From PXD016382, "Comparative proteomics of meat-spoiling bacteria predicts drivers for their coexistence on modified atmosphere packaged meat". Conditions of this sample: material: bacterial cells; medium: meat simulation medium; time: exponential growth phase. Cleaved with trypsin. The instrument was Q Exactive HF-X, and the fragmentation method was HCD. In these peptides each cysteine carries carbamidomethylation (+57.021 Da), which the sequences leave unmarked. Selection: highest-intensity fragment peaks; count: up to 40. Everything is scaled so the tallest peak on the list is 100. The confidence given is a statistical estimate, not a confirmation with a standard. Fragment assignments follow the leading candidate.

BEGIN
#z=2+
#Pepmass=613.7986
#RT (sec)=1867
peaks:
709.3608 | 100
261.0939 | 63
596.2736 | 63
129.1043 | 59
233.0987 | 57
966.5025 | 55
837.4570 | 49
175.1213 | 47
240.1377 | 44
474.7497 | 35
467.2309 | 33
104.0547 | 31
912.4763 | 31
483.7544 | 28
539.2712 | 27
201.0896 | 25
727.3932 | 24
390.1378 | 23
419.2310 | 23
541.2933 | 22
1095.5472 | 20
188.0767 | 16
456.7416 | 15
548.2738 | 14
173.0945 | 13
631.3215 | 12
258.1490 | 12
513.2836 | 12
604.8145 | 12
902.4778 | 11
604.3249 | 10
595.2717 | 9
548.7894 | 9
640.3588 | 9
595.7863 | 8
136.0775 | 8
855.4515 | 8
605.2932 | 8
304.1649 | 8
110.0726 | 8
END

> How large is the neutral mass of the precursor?
M = (m/z − 1.00728) × 2 = 1225.583 Da.

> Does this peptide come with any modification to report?
No.

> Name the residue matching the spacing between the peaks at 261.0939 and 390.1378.
The spacing of 129.0439 matches glutamate (E), whose residue mass is 129.0426.

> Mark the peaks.
175.1213 (y1 +R) | 304.1649 (y2 +E) | 467.2309 (y3 +Y) | 596.2736 (y4 +E) | 709.3608 (y5 +L) | 837.4570 (y6 +K) | 419.2310 (y6++) | 966.5025 (y7 +E) | 483.7544 (y7++) | 1095.5472 (y8 +E) | 548.2738 (y8++) | 261.0939 (b2 +ME) | 390.1378 (b3 +E) | 631.3215 (b5 +KL) | 474.7497 (y7-H2O++) | 539.2712 (y8-H2O++) | 233.0987 (a2) | 240.1377 (internal EK-H2O) | 258.1490 (internal EK) | 104.0547 (immonium M) | 136.0775 (immonium Y)

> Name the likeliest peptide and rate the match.
#1 MEEKLEYER (secure)

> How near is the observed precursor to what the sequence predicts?
With a calculated m/z of 613.7897, the error comes to +14.5 ppm.

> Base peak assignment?
m/z 709.3608: y5, the last 5 residues (LEYER), charge 1+.